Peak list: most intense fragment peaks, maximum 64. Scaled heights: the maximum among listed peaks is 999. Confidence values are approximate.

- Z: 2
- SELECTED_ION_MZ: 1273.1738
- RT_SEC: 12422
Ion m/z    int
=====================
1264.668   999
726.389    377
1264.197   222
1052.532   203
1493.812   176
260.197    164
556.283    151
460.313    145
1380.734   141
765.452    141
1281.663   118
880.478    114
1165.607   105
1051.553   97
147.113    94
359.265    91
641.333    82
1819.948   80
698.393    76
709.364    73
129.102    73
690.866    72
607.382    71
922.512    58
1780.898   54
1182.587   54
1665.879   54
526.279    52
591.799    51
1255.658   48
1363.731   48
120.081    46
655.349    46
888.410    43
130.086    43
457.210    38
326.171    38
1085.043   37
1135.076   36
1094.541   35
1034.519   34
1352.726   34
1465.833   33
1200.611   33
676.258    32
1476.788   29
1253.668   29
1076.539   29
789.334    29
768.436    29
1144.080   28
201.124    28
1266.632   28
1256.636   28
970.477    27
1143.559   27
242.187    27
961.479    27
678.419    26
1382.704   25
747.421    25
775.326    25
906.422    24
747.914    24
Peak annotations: y1 +K 147.113, y2 +L 260.197, y3 +V 359.265, y4 +T 460.313, y5 +F 607.382, y6 +A 678.419, y7 +S 765.452, y8 +D 880.478, y10 +GD 1052.532, y11 +I 1165.607, y12 +V 1264.668, y13 +V 1363.731, y17 1819.948, b5 556.283, b7 +GI 726.389, b9 +PV 922.512, b10 +E 1051.553, b11 +M 1182.587, b12 +V 1281.663, b12(2+) 641.333, b13 +V 1380.734, b13(2+) 690.866, b14 +I 1493.812, b16 +GD 1665.879, b17 +D 1780.898, y1-18 129.102, y1-17 130.086, y2-18 242.187, b7-17 709.364, b10-17 1034.519, b14-17 1476.788, b19-17(2+) 961.479, b21-18(2+) 1085.043, b22-17(2+) 1135.076, a7 698.393, a12 1253.668, int TV 201.124, int PVE 326.171, int PVEM 457.210, int PVEMVV 655.349, immonium F 120.081
Putative peptide: QARAEGIPVEMVVIGDDSAFTVLK
Reliability: highly likely, 95%
Other contenders: nothing close
Mods: none
Elemental formula: C112H185N29O36S
Precursor mass error: +2.9 ppm
Cleavages seen: 16 of 23
Organism: Homo sapiens
Residues whose order the peaks leave open: Q1-E5, G6-I7, P8-V9, G15-D16

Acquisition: The sample is from Homo sapiens. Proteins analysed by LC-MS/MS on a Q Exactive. The sample: method: Q Exactive, LC-MS/MS. Precursors were fragmented using HCD.